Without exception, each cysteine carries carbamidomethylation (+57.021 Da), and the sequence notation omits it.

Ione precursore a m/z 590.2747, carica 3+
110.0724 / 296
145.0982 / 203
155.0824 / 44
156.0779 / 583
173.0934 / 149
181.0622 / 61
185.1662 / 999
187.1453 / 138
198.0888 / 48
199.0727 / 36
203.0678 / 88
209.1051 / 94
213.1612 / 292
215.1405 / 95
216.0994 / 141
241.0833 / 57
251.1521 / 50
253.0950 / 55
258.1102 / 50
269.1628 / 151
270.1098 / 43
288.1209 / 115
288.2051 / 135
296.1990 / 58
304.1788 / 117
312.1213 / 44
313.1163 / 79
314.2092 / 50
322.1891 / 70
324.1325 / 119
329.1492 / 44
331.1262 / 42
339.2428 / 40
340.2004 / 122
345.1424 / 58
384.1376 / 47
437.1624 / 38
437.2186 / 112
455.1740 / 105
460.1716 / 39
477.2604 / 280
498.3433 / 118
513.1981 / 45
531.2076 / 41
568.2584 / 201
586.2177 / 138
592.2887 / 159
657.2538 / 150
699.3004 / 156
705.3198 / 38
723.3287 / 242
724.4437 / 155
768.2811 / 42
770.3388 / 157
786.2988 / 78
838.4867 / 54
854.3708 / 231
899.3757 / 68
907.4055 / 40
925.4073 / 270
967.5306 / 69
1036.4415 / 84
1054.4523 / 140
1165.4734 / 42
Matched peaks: 156.0779 (y1), 269.1628 (y2), 340.2004 (y3), 477.2604 (y4), 592.2887 (y5), 723.3287 (y6), 854.3708 (y7), 925.4073 (y8), 1054.4523 (y9), 213.1612 (b2), 314.2092 (b3), 251.1521 (y2-18), 322.1891 (y3-18), 705.3198 (y6-18), 907.4055 (y8-18), 1036.4415 (y9-18), 296.1990 (b3-18), 185.1662 (a2), 145.0982 (internal-TA-28), 155.0824 (internal-TA-18), 173.0934 (internal-TA), 187.1453 (internal-LT-28), 198.0888 (internal-SQ-18), 203.0678 (internal-DS), 209.1051 (internal-HA), 215.1405 (internal-LT), 216.0994 (internal-SQ), 253.0950 (internal-DH), 258.1102 (internal-QE), 270.1098 (internal-TAD-18), 288.1209 (internal-TAD), 313.1163 (internal-DSQ-18), 324.1325 (internal-DHA), 329.1492 (internal-QEA), 331.1262 (internal-DSQ), 345.1424 (internal-SQE), 384.1376 (internal-MDH), 437.2186 (internal-DHAL), 455.1740 (internal-MDHA), 460.1716 (internal-DSQE), 110.0724 (H immonium)
Call: VLTADSQEAMMDHALH
P(correct): 99%
Other contenders: none
Backbone bonds with an ion: 11 of 15
Observed mass: 1767.802 Da
Order taken from the database: V1-L2, A4-Q7

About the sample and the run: The sample material stems from Homo sapiens. These are HCD spectra.